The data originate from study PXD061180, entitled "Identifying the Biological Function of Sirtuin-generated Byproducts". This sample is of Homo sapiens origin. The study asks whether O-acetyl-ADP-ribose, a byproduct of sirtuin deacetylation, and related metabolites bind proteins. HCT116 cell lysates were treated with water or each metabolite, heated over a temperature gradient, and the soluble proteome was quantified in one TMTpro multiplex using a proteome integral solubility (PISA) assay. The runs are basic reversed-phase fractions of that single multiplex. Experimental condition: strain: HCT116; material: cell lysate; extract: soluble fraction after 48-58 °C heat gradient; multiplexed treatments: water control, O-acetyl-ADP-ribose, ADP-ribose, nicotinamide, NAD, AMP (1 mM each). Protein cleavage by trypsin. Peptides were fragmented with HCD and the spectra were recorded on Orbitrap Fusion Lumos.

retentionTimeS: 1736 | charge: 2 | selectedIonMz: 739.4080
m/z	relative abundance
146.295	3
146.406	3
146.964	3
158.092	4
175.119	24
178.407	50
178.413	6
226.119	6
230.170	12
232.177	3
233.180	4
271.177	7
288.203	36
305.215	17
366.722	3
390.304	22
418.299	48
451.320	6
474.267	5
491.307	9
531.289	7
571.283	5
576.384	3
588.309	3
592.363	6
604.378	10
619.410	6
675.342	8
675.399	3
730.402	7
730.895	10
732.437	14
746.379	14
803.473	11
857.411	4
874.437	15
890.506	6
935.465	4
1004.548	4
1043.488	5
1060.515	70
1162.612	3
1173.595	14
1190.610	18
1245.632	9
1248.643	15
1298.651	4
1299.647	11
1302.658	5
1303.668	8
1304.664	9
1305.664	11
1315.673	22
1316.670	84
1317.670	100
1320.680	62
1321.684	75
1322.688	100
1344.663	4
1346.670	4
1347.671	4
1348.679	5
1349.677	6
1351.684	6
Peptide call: [TMTpro]-IWQASNGELR (confidence 99%)
Calculated monoisotopic mass: 1476.8010 Da
Bonds covered: 8 of 9
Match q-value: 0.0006
Source protein: Proteasomal ATPase-associated factor 1 (PAAF1, Q9BRP4)
Location: 118-127
Protein's organism: Homo sapiens
Measured neutral mass: 1476.801 Da
Fragment annotation:
m/z 175.119: y1
m/z 288.203: y2
m/z 474.267: y4
m/z 588.309: y5
m/z 675.342: y6
m/z 746.379: y7
m/z 874.437: y8
m/z 1060.515: y9
m/z 418.299: b1
m/z 604.378: b2
m/z 732.437: b3
m/z 803.473: b4
m/z 890.506: b5
m/z 1004.548: b6
m/z 1190.610: b8
m/z 158.092: y1-17
m/z 271.177: y2-17
m/z 571.283: y5-17
m/z 857.411: y8-17
m/z 1043.488: y9-17
m/z 1173.595: b8-17
m/z 390.304: a1
m/z 576.384: a2
m/z 1162.612: a8
m/z 730.402: precursor-18^2
m/z 730.895: precursor-17^2
m/z 305.215: whole tag